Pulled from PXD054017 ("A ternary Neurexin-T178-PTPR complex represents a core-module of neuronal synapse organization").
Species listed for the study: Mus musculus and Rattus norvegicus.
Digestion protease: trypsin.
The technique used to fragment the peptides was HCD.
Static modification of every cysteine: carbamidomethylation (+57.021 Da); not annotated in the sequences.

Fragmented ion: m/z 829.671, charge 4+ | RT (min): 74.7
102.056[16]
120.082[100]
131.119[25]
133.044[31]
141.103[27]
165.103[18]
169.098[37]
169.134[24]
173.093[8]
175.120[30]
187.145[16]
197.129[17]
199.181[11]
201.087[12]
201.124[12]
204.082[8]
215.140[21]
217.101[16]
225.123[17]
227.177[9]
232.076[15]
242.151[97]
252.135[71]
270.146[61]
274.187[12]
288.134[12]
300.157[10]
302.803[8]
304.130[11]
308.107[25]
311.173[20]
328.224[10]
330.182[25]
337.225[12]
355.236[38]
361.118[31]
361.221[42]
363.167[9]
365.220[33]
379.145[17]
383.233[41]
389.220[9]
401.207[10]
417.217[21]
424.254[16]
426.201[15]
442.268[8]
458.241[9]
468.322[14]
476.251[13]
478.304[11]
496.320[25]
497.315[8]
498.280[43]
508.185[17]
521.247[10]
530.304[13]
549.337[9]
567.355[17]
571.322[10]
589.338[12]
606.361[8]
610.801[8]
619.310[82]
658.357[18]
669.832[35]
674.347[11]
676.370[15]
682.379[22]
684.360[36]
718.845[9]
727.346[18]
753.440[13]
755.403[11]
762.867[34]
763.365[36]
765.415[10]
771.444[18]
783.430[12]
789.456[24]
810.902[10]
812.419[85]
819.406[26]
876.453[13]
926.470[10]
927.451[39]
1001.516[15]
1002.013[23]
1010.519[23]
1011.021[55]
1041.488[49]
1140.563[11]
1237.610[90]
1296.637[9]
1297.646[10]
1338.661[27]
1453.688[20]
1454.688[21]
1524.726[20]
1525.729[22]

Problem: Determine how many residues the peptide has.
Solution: 30 residues.

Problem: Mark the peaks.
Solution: y1 175.120 | y2 274.187 | y3 361.221 | y4 498.280 | y5 684.360 | y6 755.403 | y7 812.419 | y8 927.451 | y9 1041.488 | y9^2 521.247 | y10 1140.563 | y11 1237.610 | y11^2 619.310 | y12 1338.661 | y12^2 669.832 | y13 1453.688 | y13^2 727.346 | y14 1524.726 | y14^2 762.867 | y15^2 819.406 | y17^2 926.470 | y19^2 1010.519 | b2 242.151 | b3 355.236 | b4 442.268 | b5 589.338 | b6 676.370 | b7 789.456 | b11 1296.637 | y11-NH3^2 610.801 | y15-NH3^2 810.902 | y19-H2O^2 1001.516 | y19-NH3^2 1002.013 | b2-NH3 225.123 | b3-H2O 337.225 | b4-H2O 424.254 | b5-H2O 571.322 | b6-H2O 658.357 | b7-H2O 771.444 | internal PA-CO 141.103 | internal PA 169.098 | internal PV-CO 169.134 | internal AT 173.093 | internal TL-CO 187.145 | internal PV 197.129 | internal LL-CO 199.181 | internal AE 201.087 | internal LS 201.124 | internal CA-CO 204.082 | internal TL 215.140 | internal LL 227.177 | internal CA 232.076 | internal PAT-H2O 252.135 | internal PAT 270.146 | internal LAD 300.157 | internal FC 308.107 | internal PVN 311.173 | internal TLL 328.224 | internal CAE 361.118 | internal FCA 379.145 | internal PATL 383.233 | internal LADT 401.207 | internal PVND 426.201 | internal QLSF 476.251 | internal FCAE 508.185 | internal PATLLA 567.355 | immonium E 102.056 | immonium F 120.082 | immonium C(cam) 133.044 | y14^2 13C 763.365 | b11 13C 1297.646 | y13 13C 1454.688 | y14 13C 1525.729

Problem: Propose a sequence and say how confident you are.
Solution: LQLSFSIFCAEPATLLADTPVNDGAWHSVR
Estimated probability: 99%
Alternatives: -